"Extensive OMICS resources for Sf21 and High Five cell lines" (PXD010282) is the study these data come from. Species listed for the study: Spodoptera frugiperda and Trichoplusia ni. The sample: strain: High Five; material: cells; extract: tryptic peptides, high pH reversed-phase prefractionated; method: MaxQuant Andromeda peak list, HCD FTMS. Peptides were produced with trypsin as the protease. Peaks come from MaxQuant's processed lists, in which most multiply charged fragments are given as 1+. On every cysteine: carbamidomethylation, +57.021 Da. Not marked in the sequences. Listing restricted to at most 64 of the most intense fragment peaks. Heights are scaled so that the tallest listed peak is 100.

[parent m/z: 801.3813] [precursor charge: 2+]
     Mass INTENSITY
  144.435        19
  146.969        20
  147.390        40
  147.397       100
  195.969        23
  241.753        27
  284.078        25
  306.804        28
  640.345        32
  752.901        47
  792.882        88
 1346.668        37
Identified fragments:
y5 640.345
prec-NH3++ 792.882
ID: QQQDDYAISSYKR
Confidence in the match: 0.60
Other contenders: none close
Neutral mass: 1600.748 Da